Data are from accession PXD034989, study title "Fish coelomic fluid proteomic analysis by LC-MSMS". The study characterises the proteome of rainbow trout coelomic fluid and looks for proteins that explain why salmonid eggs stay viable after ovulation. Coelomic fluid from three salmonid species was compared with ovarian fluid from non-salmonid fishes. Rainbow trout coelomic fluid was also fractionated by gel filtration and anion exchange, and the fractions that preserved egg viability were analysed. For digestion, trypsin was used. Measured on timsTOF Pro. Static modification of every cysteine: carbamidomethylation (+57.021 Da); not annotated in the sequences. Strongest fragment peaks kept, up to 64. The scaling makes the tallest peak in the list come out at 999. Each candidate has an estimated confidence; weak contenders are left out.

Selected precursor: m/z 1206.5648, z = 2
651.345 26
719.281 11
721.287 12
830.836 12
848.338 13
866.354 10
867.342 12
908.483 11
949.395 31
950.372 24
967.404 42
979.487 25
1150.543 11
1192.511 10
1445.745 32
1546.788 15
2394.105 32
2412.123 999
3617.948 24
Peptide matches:
  NTGTTEDFTPQQLAEQDTFLR, fairly confident, 90%
Mods: none | Chemical formula: C103H158N28O39 | Theoretical neutral mass: 2411.1241 Da | Mass error: -3.8 ppm | Cleavages seen: 6 of 20 | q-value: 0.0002 | Protein match: Uridylate-specific endoribonuclease (ENDOU, A0A673WVI6) | Position in protein: 191-211 | Measured neutral mass: 2411.115 Da
Explained peaks:
- 2412.123: precursor
- 967.404: b9
- 1445.745: y12
- 949.395: b9-H2O
- 651.345: y5
- 979.487: y8
- 950.372: b9-NH3
- 1546.788: y13
- 848.338: b8-H2O
- 719.281: b7
- 1192.511: b11
- 866.354: b8